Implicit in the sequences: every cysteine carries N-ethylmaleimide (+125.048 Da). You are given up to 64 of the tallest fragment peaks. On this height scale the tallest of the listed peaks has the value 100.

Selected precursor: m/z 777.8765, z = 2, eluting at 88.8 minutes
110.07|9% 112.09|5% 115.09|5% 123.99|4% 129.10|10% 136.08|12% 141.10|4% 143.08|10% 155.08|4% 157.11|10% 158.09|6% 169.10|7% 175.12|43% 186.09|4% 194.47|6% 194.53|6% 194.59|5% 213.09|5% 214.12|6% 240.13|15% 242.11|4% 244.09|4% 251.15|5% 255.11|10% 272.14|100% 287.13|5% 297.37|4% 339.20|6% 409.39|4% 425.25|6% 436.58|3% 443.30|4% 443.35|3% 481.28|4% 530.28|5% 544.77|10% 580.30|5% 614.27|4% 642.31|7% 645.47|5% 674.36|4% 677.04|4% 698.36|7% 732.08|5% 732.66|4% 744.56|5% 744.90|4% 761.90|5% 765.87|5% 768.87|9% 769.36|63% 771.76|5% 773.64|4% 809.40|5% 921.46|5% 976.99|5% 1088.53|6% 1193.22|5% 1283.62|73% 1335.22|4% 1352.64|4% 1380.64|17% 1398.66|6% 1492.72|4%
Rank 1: RDPHLACVAYER
Conf.: 90%
Alternatives: none found
PTMs: only the fixed ones
Molecular formula: C67H103N21O20S
Theoretical neutral mass: 1553.7409 Da
Precursor mass error: -1.6 ppm
Cleavages seen: 4 of 11
Protein match: Clathrin heavy chain (Chc, P29742)
Organism: Drosophila melanogaster
Observed mass: 1553.738 Da
Order not fixed by the main ion series: P3-A9, Y10-E11
Fragment ions:
m/z 110.07: H immonium
m/z 112.09: R-NH3 immonium
m/z 136.08: Y immonium
m/z 157.11: y1-H2O+
m/z 158.09: y1-NH3+
m/z 175.12: y1+
m/z 213.09: internal-DP
m/z 251.15: internal-HL
m/z 255.11: b2-NH3+
m/z 272.14: b2+
m/z 287.13: y2-NH3+
m/z 544.77: b9++
m/z 642.31: y10++
m/z 768.87: p-H2O++
m/z 769.36: p-NH3++
m/z 1088.53: b9+
m/z 1283.62: y10+
m/z 1352.64: a11+
m/z 1380.64: b11+
m/z 1398.66: y11+

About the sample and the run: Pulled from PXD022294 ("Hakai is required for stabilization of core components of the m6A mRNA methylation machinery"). Source species: Drosophila melanogaster. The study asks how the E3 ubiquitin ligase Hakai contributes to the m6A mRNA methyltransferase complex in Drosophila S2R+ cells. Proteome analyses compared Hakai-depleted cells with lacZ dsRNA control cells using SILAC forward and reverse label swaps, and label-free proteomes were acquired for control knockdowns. The sample: strain: S2R+; material: cells; genotype: control knockdown (lacZ dsRNA). Proteins were proteolysed with trypsin. Run on Q Exactive Plus, fragmented with HCD.